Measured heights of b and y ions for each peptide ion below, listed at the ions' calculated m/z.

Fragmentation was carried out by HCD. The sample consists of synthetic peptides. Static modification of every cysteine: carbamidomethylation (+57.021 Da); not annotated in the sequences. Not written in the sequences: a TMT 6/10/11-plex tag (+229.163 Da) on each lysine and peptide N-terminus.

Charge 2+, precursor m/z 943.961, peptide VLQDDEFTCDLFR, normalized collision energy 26
	435.271 [100.00] y3
	329.239 [81.01] b1
	800.435 [73.00] b5
	685.408 [68.99] b4
	1452.651 [68.02] b10
	1558.684 [64.01] y12
	1087.488 [62.01] y8
	1202.515 [58.01] y9
	442.323 [45.00] b2
	1445.600 [34.01] y11
	175.119 [31.01] y1
	570.381 [30.00] b3
	929.478 [30.00] b6
	1317.542 [24.00] y10
	958.445 [18.01] y7
	1177.594 [12.00] b8
	550.298 [11.00] y4
	1565.735 [11.00] b11
	811.377 [7.00] y6
	710.329 [6.00] y5
	1337.625 [6.00] b9
	322.187 [4.00] y2

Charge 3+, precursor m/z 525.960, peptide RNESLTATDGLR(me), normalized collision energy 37
	359.240 [100.00] y3
	609.320 [71.00] b9++
	189.135 [50.98] y1
	637.831 [43.99] b10++
	646.352 [42.99] y6
	575.315 [41.99] y5
	315.182 [37.01] b3++
	747.400 [37.01] y7
	358.698 [33.01] b4++
	465.764 [27.00] b6++
	474.267 [21.00] y4
	501.283 [20.00] b7++
	415.240 [15.00] b5++
	250.661 [9.00] b2++
	551.806 [9.00] b8++
	947.516 [9.00] y9
	193.639 [8.00] b1++
	694.373 [8.00] b11++
	860.484 [7.00] y8
	716.389 [5.00] b4
	829.473 [5.00] b5
	1274.654 [4.00] b10
	288.161 [3.00] y5++
	930.521 [3.00] b6
	1001.558 [2.00] b7
	302.219 [1.00] y2
	323.680 [1.00] y6++
	386.271 [1.00] b1
	1076.558 [1.00] y10
	1190.601 [1.00] y11
	1217.632 [1.00] b9

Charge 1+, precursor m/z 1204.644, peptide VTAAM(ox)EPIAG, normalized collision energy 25
	848.439 [100.00] b6
	1129.612 [31.01] b9
	572.361 [29.00] b4
	719.396 [24.00] b5
	1058.575 [23.00] b8
	501.323 [21.00] b3
	329.239 [12.00] b1
	430.286 [11.00] b2
	357.213 [10.00] y4
	876.413 [5.00] y9
	945.491 [4.00] b7
	486.256 [2.00] y5
	633.291 [2.00] y6
	775.365 [2.00] y8
	704.328 [1.00] y7

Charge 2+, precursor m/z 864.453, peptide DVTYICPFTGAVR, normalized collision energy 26
	821.461 [100.00] b5
	1284.641 [89.99] y11
	981.491 [85.99] b6
	907.445 [83.01] y8
	345.197 [81.98] b1
	444.266 [79.98] b2
	708.377 [75.00] b4
	175.119 [73.00] y1
	402.246 [73.00] y4
	545.313 [60.99] b3
	747.415 [60.99] y7
	1020.530 [56.98] y9
	1183.593 [56.98] y10
	1383.709 [54.00] y12
	1553.787 [31.01] b12
	1225.612 [17.00] b8
	1454.719 [14.00] b11
	274.187 [6.00] y2

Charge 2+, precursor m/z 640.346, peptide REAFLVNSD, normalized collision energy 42
	367.213 [100.00] b4++
	423.755 [87.99] b5++
	221.077 [83.01] y2
	733.419 [77.00] b4
	846.503 [60.99] b5
	134.045 [29.00] y1
	386.271 [29.00] b1
	586.351 [29.00] b3
	473.290 [28.00] b6++
	530.311 [15.00] b7++
	515.314 [12.00] b2
	335.120 [11.00] y3
	945.572 [9.00] b6

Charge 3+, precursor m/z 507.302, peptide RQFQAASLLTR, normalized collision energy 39
	509.785 [100.00] b7++
	175.119 [85.99] y1
	566.327 [49.00] b8++
	589.367 [42.99] y5
	660.404 [36.01] y6
	395.232 [34.01] b4++
	731.441 [33.01] y7
	466.269 [27.00] b6++
	389.251 [23.00] y3
	430.751 [18.99] b5++
	622.869 [18.99] b9++
	661.398 [18.01] b3
	502.335 [15.00] y4
	331.203 [14.00] b3++
	276.167 [12.00] y2
	673.393 [11.00] b10++
	257.669 [10.00] b2++
	193.639 [9.00] b1++
	386.271 [9.00] b1
	859.500 [6.00] y8
	1018.563 [6.00] b7
	860.494 [5.00] b5
	1006.568 [4.00] y9
	789.457 [3.00] b4
	1131.647 [3.00] b8
	430.253 [2.00] y8++
	931.531 [2.00] b6
	1134.627 [2.00] y10
	251.671 [1.00] y4++
	330.706 [1.00] y6++
	514.330 [1.00] b2

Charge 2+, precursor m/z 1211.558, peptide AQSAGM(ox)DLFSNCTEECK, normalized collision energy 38
	429.266 [100.00] b2
	301.207 [97.31] b1
	536.306 [75.98] y2
	376.276 [72.02] y1
	516.298 [70.65] b3
	665.349 [56.01] y3
	587.335 [48.00] b4
	644.357 [45.34] b5
	1256.545 [34.67] y8
	794.392 [29.32] y4
	895.439 [28.00] y5
	1055.470 [25.34] y6
	1169.513 [22.67] y7
	906.419 [20.00] b7
	1403.613 [16.00] y9
	1516.697 [13.33] y10
	1631.724 [6.67] y11
	1019.503 [5.33] b8
	791.392 [2.67] b6

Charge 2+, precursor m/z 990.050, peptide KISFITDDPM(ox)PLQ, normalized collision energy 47
	587.428 [100.00] b1
	147.076 [91.02] y1
	260.160 [54.98] y2
	787.544 [30.00] b3
	689.903 [28.00] b8++
	700.512 [25.00] b2
	934.613 [22.00] b4
	357.213 [21.00] y3
	632.389 [18.99] b7++
	1263.771 [7.00] b7
	574.876 [6.00] b6++
	1378.798 [6.00] b8
	1047.697 [5.00] b5
	1148.744 [3.00] b6
	738.429 [2.00] b9++

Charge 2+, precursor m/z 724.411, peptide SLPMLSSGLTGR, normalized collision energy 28
	430.286 [100.00] b2
	1018.535 [95.02] y10
	317.202 [43.99] b1
	1131.619 [15.00] y11
	771.464 [12.00] b5
	658.380 [10.00] b4
	1115.633 [10.00] b9
	175.119 [9.00] y1
	677.358 [8.00] y7
	790.442 [7.00] y8
	1002.549 [7.00] b8
	858.496 [6.00] b6
	590.326 [5.00] y6
	1273.702 [5.00] b11
	232.140 [4.00] y2
	503.294 [4.00] y5
	945.528 [4.00] b7
	509.771 [3.00] y10++
	566.313 [3.00] y11++
	1216.681 [3.00] b10
	333.188 [2.00] y3

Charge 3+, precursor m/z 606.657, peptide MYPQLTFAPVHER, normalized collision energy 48
	524.274 [100.00] b2
	361.211 [68.02] b1
	175.119 [18.99] y1
	749.385 [18.99] b4
	637.342 [17.00] y5
	441.220 [12.00] y3
	304.162 [6.00] y2
	540.289 [6.00] y4
	621.327 [6.00] b3
	708.379 [6.00] y6
	855.447 [5.00] y7
	319.174 [2.00] y5++
	862.469 [2.00] b5
	956.495 [2.00] y8

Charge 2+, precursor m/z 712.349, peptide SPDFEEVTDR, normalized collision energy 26
	175.119 [100.00] y1
	1249.579 [93.99] b9
	529.282 [85.01] b3
	895.416 [83.01] y7
	1107.495 [81.01] y9
	317.202 [77.00] b1
	934.436 [49.00] b6
	490.262 [30.00] y4
	805.393 [30.00] b5
	619.305 [25.00] y5
	1033.504 [21.00] b7
	676.350 [11.00] b4
	1134.552 [8.00] b8
	554.251 [7.00] y9++
	290.146 [4.00] y2

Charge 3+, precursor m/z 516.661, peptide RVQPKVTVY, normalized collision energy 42
	386.271 [100.00] b1
	534.358 [100.00] b5++
	710.451 [77.59] b4
	613.398 [75.88] b3
	485.340 [74.12] b2
	182.081 [60.35] y1
	193.639 [41.38] b1++
	583.892 [32.76] b6++
	307.203 [29.32] b3++
	935.576 [29.32] y6
	281.150 [22.41] y2
	355.729 [15.52] b4++
	634.416 [15.52] b7++

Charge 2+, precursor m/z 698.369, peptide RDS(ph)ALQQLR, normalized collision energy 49
	175.119 [100.00] y1
	386.271 [21.00] b1
	288.203 [17.00] y2
	416.262 [9.00] y3
	501.298 [9.00] b2
	728.441 [9.00] y6
	544.320 [7.00] y4
	657.404 [5.00] y5